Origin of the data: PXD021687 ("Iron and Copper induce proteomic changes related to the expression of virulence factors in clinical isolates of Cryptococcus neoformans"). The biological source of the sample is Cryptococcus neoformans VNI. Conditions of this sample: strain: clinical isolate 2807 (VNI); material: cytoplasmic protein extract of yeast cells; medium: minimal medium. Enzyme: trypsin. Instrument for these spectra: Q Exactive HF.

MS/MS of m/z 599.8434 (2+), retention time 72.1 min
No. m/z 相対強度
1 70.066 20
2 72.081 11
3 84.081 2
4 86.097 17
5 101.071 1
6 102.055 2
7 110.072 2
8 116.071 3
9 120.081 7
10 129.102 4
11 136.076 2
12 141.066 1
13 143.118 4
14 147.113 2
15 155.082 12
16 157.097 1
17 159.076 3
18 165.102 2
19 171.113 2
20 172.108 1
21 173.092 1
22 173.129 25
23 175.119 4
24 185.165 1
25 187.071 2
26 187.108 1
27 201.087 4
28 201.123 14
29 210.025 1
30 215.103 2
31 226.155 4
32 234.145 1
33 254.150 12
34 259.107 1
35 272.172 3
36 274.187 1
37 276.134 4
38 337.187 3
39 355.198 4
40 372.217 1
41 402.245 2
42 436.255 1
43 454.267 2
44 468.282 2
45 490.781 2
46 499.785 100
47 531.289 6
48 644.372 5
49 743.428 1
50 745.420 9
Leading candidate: SLPGVTLEQVR (0.99)
Mods: none | Monoisotopic mass: 1197.6717 Da | Precursor mass error: +0.4 ppm | Explained intensity: 81% | Bond coverage: 8 of 10 | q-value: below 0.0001 | From protein: Presequence protease, mitochondrial (CNAG_01339, J9VMX9) | Residues: 997-1007 | Protein's organism: Cryptococcus neoformans | Stretches of unproven order: S1-L2, P3-G4
Peaks accounted for:
499.79 y9++
173.13 a2+
70.07 Imm-P
86.10 Imm-L/I
201.12 b2+
254.15 int PGV
155.08 int PG
72.08 Imm-V
745.42 y6+
531.29 y4+
644.37 y5+
355.20 b4+
175.12 y1+
129.10 int GV-CO
337.19 b4-H2O+
402.25 y3+
490.78 y9-H2O++
102.06 Imm-E
454.27 b5+
468.28 int PGVTL
274.19 y2+
436.26 b5-H2O+
157.10 int GV
101.07 Imm-Q